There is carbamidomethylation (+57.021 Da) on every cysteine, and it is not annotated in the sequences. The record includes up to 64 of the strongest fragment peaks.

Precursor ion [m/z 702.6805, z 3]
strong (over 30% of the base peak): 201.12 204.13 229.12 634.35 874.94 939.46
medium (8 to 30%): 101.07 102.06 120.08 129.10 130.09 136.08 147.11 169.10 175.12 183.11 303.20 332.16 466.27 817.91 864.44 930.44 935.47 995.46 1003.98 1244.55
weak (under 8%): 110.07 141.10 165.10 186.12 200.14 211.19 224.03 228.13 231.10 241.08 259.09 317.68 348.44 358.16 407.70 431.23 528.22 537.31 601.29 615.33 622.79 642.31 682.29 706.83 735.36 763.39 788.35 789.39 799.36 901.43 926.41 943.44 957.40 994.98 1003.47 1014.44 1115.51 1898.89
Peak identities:
y1 +K 147.11
y2 +G 204.13
y3 +V 303.20
y4 +Y 466.27
y5 +A 537.31
y6 +P 634.35
y6²⁺ 317.68
y7 +E 763.39
y8 +T 864.44
y9 +A 935.47
y14²⁺ 789.39
y15²⁺ +G 817.91
y16²⁺ +N 874.94
y17²⁺ +E 939.46
y18²⁺ +E 1003.98
b2 +VE 229.12
b3 +E 358.16
b7 799.36
y1-H2O 129.10
y1-NH3 130.09
y2-H2O 186.12
y17-H2O²⁺ 930.44
y18-H2O²⁺ 994.98
y18-NH3²⁺ 995.46
b17-NH3²⁺ 943.44
a2 201.12
internal-PA-CO 141.10
internal-PA 169.10
internal-TE 231.10
internal-EE-H2O 241.08
internal-EE 259.09
internal-PAY 332.16
internal-PAYV 431.23
imm(Q) 101.07
imm(E) 102.06
imm(F) 120.08
imm(Y) 136.08
Peptide call: VEENGNRPFQATEPAYVGK (confidence 99%)
Mods: none
Monoisotopic mass: 2105.0178 Da
Matched intensity: 81%
Cleavages seen: 15 of 18
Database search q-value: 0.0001
Neutral mass: 2105.020 Da

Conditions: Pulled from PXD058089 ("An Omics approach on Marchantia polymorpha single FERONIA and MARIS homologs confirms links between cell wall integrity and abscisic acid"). The sample was sourced from Marchantia polymorpha. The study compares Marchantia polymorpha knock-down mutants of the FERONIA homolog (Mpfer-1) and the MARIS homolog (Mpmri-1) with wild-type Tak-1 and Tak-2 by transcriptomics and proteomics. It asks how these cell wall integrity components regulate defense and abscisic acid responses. Recorded for this sample: run type: fraction series; material: thallus with rhizoids; pooled conditions: Tak-1, Tak-2, Mpfer-1, Mpmri-1; extract: strong cation exchange fractionation; fraction: SCX fraction 7. Digestion protease: trypsin. Fragmentation by HCD; spectra measured on Q Exactive Plus.